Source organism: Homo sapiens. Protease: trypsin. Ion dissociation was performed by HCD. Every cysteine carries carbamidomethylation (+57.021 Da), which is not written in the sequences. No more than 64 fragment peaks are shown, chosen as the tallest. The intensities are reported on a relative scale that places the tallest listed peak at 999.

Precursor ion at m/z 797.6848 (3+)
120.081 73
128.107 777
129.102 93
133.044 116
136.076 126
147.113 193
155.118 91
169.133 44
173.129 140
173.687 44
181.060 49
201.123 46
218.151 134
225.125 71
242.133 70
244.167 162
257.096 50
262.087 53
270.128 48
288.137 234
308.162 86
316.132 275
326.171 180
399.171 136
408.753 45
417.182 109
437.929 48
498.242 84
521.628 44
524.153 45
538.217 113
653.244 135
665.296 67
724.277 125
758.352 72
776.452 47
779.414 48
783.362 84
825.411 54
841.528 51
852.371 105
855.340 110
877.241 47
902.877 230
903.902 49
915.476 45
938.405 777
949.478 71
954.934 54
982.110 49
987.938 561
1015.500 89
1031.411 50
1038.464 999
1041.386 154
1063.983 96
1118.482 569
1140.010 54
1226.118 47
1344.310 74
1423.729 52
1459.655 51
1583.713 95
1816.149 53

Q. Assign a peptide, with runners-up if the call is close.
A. [Acetyl]-LCTVATLRETYGEMADCCAK 99%

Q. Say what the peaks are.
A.
- y1 +K, 147.113
- y2 +A, 218.151
- y4 +CC, 538.217
- y5 +D, 653.244
- y6 +A, 724.277
- y9 +GEM, 1041.386
- y14(2+), 852.371
- y15(2+) +T, 902.877
- y16(2+) +A, 938.405
- y17(2+) +V, 987.938
- y18(2+) +T, 1038.464
- y19(2+) +C, 1118.482
- b2 +[Acetyl]-LC, 316.132
- b3 +T, 417.182
- y1-H2O, 129.102
- y2-NH3, 201.123
- b3-H2O, 399.171
- b4-H2O, 498.242
- a1, 128.107
- a2, 288.137
- CT internal, 262.087
- immonium C(cam), 133.044
- immonium Y, 136.076